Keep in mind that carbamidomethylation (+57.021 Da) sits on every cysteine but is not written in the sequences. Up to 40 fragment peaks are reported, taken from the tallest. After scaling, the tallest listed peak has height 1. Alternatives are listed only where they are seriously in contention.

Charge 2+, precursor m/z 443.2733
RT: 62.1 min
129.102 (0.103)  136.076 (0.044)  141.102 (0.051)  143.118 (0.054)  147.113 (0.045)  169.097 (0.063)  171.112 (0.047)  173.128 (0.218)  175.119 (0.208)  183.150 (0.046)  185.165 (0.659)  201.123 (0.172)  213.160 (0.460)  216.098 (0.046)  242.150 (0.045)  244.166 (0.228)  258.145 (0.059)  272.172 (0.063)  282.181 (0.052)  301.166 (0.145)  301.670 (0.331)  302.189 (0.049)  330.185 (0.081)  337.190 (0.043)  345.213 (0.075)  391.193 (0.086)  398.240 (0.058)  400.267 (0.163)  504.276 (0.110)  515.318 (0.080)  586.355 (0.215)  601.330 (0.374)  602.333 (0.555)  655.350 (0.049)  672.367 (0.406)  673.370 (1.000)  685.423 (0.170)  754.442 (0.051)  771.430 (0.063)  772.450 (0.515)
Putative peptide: ISVAVATPK 99%
PTMs: none
Formula: C40H72N10O12
Theoretical neutral mass: 884.5331 Da
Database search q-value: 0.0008
From protein: Dihydrolipoyllysine-residue succinyltransferase component of 2-oxoglutarate dehydrogenase complex, mitochondrial (KGD2, P19262)
Neutral mass: 884.532 Da
Stretches of unproven order: V5-A6
Marked peaks: y1 = 147.113 | y2 = 244.166 | y3 = 345.213 | y5 = 515.318 | y6 = 586.355 | y7 = 685.423 | y8 = 772.450 | b2 = 201.123 | y1-H2O = 129.102 | y4-H2O = 398.240 | y8-H2O = 754.442 | b3-H2O = 282.181 | a2 = 173.128 | AVA internal = 242.150 | SVA internal = 258.145

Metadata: Organism(s): Saccharomyces cerevisiae. Protease used: trypsin. The peptides were measured on Orbitrap Exploris 480.